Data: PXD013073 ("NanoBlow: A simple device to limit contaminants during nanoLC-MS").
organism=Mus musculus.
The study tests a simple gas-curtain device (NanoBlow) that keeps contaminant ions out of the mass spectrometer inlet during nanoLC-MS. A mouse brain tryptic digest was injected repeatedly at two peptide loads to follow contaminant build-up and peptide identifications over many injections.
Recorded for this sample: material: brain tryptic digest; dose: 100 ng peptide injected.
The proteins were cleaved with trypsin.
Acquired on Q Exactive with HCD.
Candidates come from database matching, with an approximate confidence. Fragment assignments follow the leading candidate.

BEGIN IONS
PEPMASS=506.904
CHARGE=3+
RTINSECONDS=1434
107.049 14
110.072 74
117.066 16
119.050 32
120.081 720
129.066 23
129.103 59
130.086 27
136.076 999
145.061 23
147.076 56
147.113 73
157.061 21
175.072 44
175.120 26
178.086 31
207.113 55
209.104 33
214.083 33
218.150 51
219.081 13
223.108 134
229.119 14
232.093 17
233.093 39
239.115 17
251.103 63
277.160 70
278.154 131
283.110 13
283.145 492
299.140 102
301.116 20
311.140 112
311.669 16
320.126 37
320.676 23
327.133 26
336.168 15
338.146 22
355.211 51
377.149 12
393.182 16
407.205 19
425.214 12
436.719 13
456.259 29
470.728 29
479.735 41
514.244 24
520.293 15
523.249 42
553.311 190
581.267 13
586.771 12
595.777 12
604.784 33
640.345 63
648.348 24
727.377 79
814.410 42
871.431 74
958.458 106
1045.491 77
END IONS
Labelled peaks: y1+ +K 147.113 | y2+ +A 218.150 | y3+ +H 355.211 | y4+ +T 456.259 | y5+ +P 553.311 | y5++ 277.160 | y6+ +S 640.345 | y6++ 320.676 | y7+ +S 727.377 | y8+ +S 814.410 | y9+ +G 871.431 | y10+ +S 958.458 | y10++ 479.735 | y11+ +S 1045.491 | y11++ 523.249 | y12++ +Y 604.784 | b2+ +FY 311.140 | y1-H2O+ 129.103 | y1-NH3+ 130.086 | y6-H2O++ 311.669 | y10-H2O++ 470.728 | y11-H2O++ 514.244 | y12-H2O++ 595.777 | a2+ 283.145 | int. SG-CO 117.066 | int. SG 145.061 | int. SS-CO 147.076 | int. SS-H2O 157.061 | int. SS 175.072 | int. HA 209.104 | int. SSG-H2O 214.083 | int. YS-CO 223.108 | int. SSG 232.093 | int. YS-H2O 233.093 | int. TH 239.115 | int. YS 251.103 | int. YY-CO 299.140 | int. YY 327.133 | int. PTH 336.168 | int. PTHA 407.205 | imm(H) 110.072 | imm(F) 120.081 | imm(Y) 136.076
Proposed sequence: FYYSSGSSSPTHAK
Posterior probability: 99%
Formula: C68H95N17O23
Monoisotopic mass: 1517.6787 Da
Bond coverage: 12 of 13
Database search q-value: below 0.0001
Protein match: Claudin-11 (Cldn11, Q60771)
Species: Mus musculus
Measured neutral mass: 1517.690 Da
Residues whose order the peaks leave open: F1-Y2